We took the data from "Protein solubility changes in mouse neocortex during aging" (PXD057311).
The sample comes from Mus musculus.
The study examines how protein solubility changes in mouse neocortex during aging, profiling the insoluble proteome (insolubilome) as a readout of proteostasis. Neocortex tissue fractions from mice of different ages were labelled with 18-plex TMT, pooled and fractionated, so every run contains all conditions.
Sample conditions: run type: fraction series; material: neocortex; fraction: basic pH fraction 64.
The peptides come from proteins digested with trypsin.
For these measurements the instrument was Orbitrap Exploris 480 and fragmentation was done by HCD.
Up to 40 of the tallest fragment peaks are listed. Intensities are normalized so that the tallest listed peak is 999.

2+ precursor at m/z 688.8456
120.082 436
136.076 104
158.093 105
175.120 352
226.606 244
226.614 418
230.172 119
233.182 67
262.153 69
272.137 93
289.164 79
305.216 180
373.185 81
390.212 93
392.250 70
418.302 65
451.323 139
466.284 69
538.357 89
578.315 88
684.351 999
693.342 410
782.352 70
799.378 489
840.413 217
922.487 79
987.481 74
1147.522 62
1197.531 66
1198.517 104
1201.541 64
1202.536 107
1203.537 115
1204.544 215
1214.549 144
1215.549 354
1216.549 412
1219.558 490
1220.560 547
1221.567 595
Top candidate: (tmtpro)-SADDFFTGGR, confident, 99%
Molecular formula: C54[13C]7H90N14[15N]2O20; Monoisotopic mass: 1375.6693 Da; Mass error: +5.3 ppm; Explained intensity: 45%; Protein match: Sodium/iodide cotransporter (Slc5a5, Q99PN0); Position in protein: 43-52; Species: Mus musculus; Neutral mass: 1375.677 Da; Order taken from the database: A2-D3
Peak annotations:
120.082 436 immonium F
136.076 104 ?
158.093 105 y(1)-NH3
175.120 352 y(1)
226.606 244 ?
226.614 418 ?
230.172 119 ?
233.182 67 ?
262.153 69 ?
272.137 93 y(3)-NH3
289.164 79 y(3)
305.216 180 intact tag
373.185 81 y(4)-NH3
390.212 93 y(4)
392.250 70 b(1)
418.302 65 ?
451.323 139 ?
466.284 69 ?
538.357 89 ?
578.315 88 b(3)
684.351 999 y(6)
693.342 410 b(4)
782.352 70 y(7)-NH3
799.378 489 y(7)
840.413 217 b(5)
922.487 79 ?
987.481 74 b(6)
1147.522 62 ?
1197.531 66 ?
1198.517 104 ?
1201.541 64 ?
1202.536 107 ?
1203.537 115 ?
1204.544 215 ?
1214.549 144 ?
1215.549 354 ?
1216.549 412 ?
1219.558 490 ?
1220.560 547 ?
1221.567 595 ?